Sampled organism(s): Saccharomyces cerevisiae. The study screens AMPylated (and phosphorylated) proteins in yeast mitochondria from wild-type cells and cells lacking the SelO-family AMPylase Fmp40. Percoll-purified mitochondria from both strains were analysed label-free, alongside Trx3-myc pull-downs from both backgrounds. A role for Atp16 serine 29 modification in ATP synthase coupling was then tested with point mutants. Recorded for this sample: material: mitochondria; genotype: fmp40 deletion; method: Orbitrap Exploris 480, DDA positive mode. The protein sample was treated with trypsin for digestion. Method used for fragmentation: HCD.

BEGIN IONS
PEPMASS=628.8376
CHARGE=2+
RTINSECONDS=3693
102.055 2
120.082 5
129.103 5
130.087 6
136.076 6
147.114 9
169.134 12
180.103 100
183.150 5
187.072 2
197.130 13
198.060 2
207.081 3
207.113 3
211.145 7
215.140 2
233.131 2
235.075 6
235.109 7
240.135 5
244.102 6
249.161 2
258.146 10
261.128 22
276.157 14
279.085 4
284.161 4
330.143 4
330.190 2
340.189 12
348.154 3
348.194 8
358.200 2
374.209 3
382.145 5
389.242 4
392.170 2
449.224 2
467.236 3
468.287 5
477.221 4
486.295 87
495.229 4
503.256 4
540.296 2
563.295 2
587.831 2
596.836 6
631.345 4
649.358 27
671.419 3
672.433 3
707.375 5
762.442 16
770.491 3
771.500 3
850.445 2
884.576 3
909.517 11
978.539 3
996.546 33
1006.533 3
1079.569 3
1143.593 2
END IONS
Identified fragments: 147.114: y1 +K, 276.157: y2 +E, 389.242: y3 +L, 486.295: y4 +P, 649.358: y5 +Y, 762.442: y6 +L, 909.517: y7 +F, 996.546: y8 +S, 261.128: b2 +LM[Oxidation], 495.229: b4 +SF, 129.103: y1-H2O, 130.087: y1-NH3, 258.146: y2-H2O, 468.287: y4-H2O, 631.345: y5-H2O, 978.539: y8-H2O, 563.295: y9-H2O 2+, 197.130: b2-CH4SO, 284.161: b3-CH4SO, 477.221: b4-H2O, 707.375: b6-CH4SO, 233.131: a2, 467.236: a4, 596.836: prec-CH4SO 2+, 183.150: internal-PL-CO, 207.081: internal-M[Oxidation]S-CO, 207.113: internal-SF-CO, 211.145: internal-PL, 235.075: internal-M[Oxidation]S, 235.109: internal-SF, 340.189: internal-PLE, 348.194: internal-SFL, 374.209: internal-LYP, 382.145: internal-M[Oxidation]SF, 503.256: internal-YPLE, 102.055: immonium E, 120.082: immonium F, 136.076: immonium Y
Peptide candidates:
* LM[Oxidation]SFLYPLEK - 99%
Molecular formula: C60H93N11O16S | Calculated mass: 1255.6522 Da | Error: +6.7 ppm | Share of listed intensity explained: 67% | Bonds covered: 8 of 9 | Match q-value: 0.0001 | Protein match: Large ribosomal subunit protein bL28m (MRPL24, P36525) | Protein's organism: Saccharomyces cerevisiae | Neutral mass: 1255.661 Da